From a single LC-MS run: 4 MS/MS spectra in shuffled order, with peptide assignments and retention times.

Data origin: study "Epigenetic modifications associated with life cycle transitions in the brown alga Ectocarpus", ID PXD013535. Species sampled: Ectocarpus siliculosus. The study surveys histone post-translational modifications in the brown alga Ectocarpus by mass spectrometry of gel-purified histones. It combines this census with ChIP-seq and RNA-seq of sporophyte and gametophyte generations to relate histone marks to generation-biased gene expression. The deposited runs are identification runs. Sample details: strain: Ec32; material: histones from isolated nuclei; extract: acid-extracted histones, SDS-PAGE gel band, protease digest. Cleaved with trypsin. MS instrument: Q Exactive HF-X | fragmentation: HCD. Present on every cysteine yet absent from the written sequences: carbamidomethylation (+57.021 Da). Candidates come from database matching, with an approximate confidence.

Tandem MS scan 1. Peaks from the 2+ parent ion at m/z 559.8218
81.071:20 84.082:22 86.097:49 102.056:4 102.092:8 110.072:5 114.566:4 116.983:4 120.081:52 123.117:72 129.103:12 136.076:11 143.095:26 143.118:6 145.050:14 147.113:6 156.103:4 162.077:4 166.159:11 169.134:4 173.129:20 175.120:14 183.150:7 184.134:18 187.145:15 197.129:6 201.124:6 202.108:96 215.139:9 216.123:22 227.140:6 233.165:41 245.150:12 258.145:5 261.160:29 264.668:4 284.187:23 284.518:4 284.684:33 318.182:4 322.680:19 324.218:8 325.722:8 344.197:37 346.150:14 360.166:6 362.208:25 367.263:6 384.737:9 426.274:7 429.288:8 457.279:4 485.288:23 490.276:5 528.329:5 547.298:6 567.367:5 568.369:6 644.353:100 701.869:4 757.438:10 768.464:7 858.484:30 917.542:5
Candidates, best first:
1. FLTLPGPAFR [confident, 99%]
Peaks accounted for: imm L/I (86.097) | imm F (120.081) | y1 (175.120) | a2 (233.165) | b2 (261.160) | y6++ (322.680) | b3-H2O (344.197) | b3 (362.208) | b4-H2O (457.279) | y4 (490.276) | y5 (547.298) | y6 (644.353) | y7 (757.438) | y8 (858.484)
RT (min): 73.3

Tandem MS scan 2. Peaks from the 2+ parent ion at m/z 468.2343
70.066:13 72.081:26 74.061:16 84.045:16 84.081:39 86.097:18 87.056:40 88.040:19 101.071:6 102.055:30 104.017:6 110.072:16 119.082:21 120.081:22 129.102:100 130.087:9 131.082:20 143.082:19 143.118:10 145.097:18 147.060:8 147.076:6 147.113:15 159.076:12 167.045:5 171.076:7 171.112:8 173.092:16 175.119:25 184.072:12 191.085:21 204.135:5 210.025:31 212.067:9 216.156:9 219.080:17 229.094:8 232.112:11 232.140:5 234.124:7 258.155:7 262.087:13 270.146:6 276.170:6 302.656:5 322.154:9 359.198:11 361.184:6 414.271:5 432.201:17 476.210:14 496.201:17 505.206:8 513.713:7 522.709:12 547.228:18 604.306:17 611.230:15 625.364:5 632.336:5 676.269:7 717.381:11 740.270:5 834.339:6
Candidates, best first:
1. SMLKDEGR [confident, 99%]
Peaks accounted for: imm E-H2O (84.045) | imm K-NH3 (84.081) | imm L/I (86.097) | imm D (88.040) | imm E (102.055) | y1 (175.119) | a2 (191.085) | b2 (219.080) | y2 (232.140) | y5++ (302.656) | y6++ (359.198) | y3 (361.184) | y4 (476.210) | y5 (604.306)
RT (min): 20.4

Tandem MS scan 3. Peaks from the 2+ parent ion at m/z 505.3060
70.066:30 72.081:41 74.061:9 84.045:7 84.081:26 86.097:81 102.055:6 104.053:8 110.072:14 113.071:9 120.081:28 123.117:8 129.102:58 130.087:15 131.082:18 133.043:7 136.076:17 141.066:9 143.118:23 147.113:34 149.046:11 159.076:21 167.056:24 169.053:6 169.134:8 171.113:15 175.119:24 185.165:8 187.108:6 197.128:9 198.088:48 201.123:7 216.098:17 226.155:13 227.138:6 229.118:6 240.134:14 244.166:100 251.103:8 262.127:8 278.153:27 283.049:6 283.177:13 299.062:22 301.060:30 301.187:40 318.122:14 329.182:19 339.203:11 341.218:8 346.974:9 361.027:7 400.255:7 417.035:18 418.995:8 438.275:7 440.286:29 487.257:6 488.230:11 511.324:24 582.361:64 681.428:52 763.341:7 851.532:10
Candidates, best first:
1. GTGLVAAPVPK [confident, 99%]
Peaks accounted for: imm P (70.066) | imm V (72.081) | imm T (74.061) | imm K-NH3 (84.081) | imm L/I (86.097) | y1-H2O (129.102) | y1-NH3 (130.087) | a2 (131.082) | b2-H2O (141.066) | int(GL-CO) (143.118) | y1 (147.113) | b2 (159.076) | int(PV-CO) (169.134) | int(GL) (171.113) | int(PV) (197.128) | b3-H2O (198.088) | b3 (216.098) | y2-H2O (226.155) | y2-NH3 (227.138) | int(AAP) (240.134) | y2 (244.166) | a4 (301.187) | b4 (329.182) | int(VAAP) (339.203) | y7++ (341.218) | y4 (440.286) | y5 (511.324) | y6 (582.361) | y7 (681.428) | y9 (851.532)
RT (min): 43.6

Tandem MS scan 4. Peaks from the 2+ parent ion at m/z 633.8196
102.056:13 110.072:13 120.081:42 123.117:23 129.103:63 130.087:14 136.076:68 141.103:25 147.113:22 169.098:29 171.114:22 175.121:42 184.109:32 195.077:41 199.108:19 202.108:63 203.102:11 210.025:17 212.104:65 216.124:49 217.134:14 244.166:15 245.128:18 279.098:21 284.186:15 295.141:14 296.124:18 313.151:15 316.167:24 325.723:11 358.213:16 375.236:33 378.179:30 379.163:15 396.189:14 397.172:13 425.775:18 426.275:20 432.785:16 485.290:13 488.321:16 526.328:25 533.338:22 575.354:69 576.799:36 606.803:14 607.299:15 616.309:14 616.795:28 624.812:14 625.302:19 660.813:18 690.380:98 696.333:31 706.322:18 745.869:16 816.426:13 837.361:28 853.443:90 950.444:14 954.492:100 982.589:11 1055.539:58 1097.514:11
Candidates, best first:
1. NPTTYDSLSIR [confident, 99%]
Peaks accounted for: imm Y (136.076) | int(PT-CO) (171.114) | y1 (175.121) | a2 (184.109) | b2-NH3 (195.077) | int(PT) (199.108) | int(TT) (203.102) | b2 (212.104) | int(YD) (279.098) | b3-H2O (295.141) | b3-NH3 (296.124) | b3 (313.151) | y3-NH3 (358.213) | y3 (375.236) | b4-H2O (396.189) | b4-NH3 (397.172) | y4 (488.321) | y5 (575.354) | y10++ (576.799) | prec-H2O++ (624.812) | y6 (690.380) | y7 (853.443) | y8 (954.492) | y9 (1055.539)
RT (min): 47.7